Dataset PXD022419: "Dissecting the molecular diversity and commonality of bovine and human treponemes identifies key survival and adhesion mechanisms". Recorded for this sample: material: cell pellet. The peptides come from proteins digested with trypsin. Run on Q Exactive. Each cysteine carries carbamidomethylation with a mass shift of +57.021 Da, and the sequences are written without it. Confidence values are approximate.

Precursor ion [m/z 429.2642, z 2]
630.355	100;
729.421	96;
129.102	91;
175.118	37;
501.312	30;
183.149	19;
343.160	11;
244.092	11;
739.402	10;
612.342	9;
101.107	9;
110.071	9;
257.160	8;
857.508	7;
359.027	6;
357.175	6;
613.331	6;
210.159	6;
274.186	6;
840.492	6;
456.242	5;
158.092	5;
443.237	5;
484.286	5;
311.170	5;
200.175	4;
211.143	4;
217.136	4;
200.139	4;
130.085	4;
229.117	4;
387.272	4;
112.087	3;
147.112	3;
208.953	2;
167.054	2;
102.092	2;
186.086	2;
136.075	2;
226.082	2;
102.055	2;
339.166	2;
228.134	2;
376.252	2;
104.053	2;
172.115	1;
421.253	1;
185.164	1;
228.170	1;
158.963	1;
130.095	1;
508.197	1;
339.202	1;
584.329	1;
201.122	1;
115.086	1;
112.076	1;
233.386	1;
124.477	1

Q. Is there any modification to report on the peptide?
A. The answer is no.

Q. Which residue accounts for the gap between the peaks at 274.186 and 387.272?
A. The gap is 113.086, which matches leucine or isoleucine (L/I), residue mass 113.084.

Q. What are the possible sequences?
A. {"KVENIVR": 0.99}

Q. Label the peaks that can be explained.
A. 101.107 [a1]; 102.055 [imm(E)]; 112.087 [imm(R-17)]; 158.092 [y1-17]; 175.118 [y1]; 200.139 [internal NI-28]; 200.175 [a2]; 201.122 [internal VE-28]; 210.159 [b2-18]; 211.143 [b2-17]; 226.082 [internal EN-18]; 228.134 [internal NI]; 228.170 [b2]; 229.117 [internal VE]; 244.092 [internal EN]; 257.160 [y2-17]; 274.186 [y2]; 339.166 [internal ENI-18]; 339.202 [b3-18]; 343.160 [internal VEN]; 357.175 [internal ENI]; 387.272 [y3]; 456.242 [internal VENI]; 484.286 [y4-17]; 501.312 [y4]; 612.342 [y5-18]; 613.331 [y5-17]; 630.355 [y5]; 729.421 [y6]

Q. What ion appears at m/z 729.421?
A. m/z 729.421 is labelled y6, which refers to the last 6 residues (VENIVR), charge 1+.

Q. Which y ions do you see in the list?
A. y1, y2, y3, y4, y5 and y6.

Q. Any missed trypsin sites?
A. Cleavage was missed after K1, for a total of 1.

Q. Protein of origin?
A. Proline--tRNA ligase (proS, A0AA87NRP9, Treponema medium), residues 52 to 58.